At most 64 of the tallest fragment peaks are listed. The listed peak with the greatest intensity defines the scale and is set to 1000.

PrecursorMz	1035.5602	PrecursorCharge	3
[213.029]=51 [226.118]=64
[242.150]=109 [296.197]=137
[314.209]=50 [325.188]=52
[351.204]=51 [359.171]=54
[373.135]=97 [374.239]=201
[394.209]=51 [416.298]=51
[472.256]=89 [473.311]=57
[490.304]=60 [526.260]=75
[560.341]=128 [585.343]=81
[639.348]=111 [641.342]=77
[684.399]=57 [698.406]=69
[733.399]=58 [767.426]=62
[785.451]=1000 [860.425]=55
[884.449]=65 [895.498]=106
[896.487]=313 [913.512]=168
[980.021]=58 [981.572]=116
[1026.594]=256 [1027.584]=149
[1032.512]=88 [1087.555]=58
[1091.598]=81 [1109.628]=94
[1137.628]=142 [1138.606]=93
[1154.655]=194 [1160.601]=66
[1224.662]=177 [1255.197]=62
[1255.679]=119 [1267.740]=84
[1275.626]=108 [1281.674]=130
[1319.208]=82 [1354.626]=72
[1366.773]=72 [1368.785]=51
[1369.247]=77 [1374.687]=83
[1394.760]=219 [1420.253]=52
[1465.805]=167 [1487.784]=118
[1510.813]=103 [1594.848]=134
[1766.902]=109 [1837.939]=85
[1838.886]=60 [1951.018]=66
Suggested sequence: GPITVQSIQGAIRSGT(+27.99)PQVVNISGQNTPTR, very low / GPITVQS(+27.99)IQGAIRSGTPQVVNISGQNTPTR, very low / GPITVQSIQGAIRS(+27.99)GTPQVVNISGQNTPTR, very low
Fragment ions (best match):
1465.805  b15
1594.848  b16
1766.902  y17-NH3
1510.813  y14
1319.208  y25(2+)
733.399  b15(2+)
1087.555  y10
860.425  y8
351.204  b4-H2O

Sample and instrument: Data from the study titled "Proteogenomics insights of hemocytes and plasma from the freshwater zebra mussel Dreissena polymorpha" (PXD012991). The sample material stems from Dreissena polymorpha. Proteins were subjected to digestion with trypsin. Spectra were acquired on Q Exactive.